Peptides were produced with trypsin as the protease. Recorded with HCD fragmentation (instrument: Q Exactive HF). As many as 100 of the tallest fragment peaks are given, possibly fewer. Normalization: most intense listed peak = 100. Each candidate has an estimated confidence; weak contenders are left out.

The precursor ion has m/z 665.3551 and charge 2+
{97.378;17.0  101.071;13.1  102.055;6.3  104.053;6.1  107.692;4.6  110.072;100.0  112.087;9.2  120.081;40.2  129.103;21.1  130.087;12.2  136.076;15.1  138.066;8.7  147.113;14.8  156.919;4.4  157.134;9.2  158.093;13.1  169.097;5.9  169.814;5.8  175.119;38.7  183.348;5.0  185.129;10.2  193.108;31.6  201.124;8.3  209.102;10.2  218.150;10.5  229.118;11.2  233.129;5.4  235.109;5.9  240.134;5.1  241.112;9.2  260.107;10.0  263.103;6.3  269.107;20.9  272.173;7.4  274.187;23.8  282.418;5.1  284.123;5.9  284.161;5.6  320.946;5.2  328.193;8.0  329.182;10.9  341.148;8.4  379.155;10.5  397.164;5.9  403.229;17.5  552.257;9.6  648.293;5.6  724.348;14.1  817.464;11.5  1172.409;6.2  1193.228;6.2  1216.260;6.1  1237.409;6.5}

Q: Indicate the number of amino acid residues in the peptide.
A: 11 residues.

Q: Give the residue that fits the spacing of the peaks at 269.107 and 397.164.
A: Observed 128.057, residue mass 128.059, matched to glutamine (Q).

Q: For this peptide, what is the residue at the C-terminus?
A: K = lysine.

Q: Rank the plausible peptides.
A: HMQVLDFIQAK
Match probability: 99%
Competing matches: nothing close

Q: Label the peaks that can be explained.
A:
147.113,y1 +K
218.150,y2 +A
269.107,b2 +HM
397.164,b3 +Q
724.348,b6 +VLD
129.103,y1-H2O
130.087,y1-NH3
201.124,y2-NH3
329.182,y3-NH3
379.155,b3-H2O
241.112,a2
101.071,immonium Q
104.053,immonium M
110.072,immonium H
120.081,immonium F